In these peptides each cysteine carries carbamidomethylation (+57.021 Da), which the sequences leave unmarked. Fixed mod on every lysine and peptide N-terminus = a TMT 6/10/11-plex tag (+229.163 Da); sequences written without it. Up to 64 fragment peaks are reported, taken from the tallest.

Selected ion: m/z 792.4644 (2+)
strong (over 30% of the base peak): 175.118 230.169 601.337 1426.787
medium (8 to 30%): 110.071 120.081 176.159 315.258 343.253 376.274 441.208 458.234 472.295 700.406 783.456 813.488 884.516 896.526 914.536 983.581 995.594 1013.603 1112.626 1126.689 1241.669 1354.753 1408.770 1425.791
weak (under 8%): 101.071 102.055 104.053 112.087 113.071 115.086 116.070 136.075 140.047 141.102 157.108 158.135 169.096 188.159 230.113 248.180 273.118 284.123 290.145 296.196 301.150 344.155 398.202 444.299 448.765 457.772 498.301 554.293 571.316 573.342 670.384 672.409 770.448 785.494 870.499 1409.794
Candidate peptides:
#1 LEEVLTVLPADR (secure, 99%)
Calculated monoisotopic mass: 1582.9133 Da
Matched intensity: 71%
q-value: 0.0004
Order taken from the database: P9-A10
Labelled peaks:
imm E: 102.055
imm R-NH3: 112.087
PA-CO internal: 141.102
y1-H2O: 157.108
PA internal: 169.096
y1: 175.118
intact tag: 230.169
y2-NH3: 273.118
PAD internal: 284.123
y2: 290.145
a1: 315.258
b1: 343.253
y3-NH3: 344.155
y4-NH3: 441.208
a2: 444.299
y4: 458.234
b2: 472.295
y5-NH3: 554.293
y5: 571.316
a3: 573.342
b3: 601.337
y6: 670.384
a4: 672.409
b4: 700.406
p-H2O 2+: 783.456
a5: 785.494
b5: 813.488
y8: 884.516
b6-H2O: 896.526
b6: 914.536
y9: 983.581
b7-H2O: 995.594
b7: 1013.603
y10: 1112.626
b8: 1126.689
y11: 1241.669
b11: 1409.794

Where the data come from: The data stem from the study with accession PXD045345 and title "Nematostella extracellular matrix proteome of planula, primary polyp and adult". This sample is of Nematostella vectensis origin. Sample conditions: material: decellularized mesoglea (extracellular matrix). Digestion: trypsin. Instrument = Q Exactive.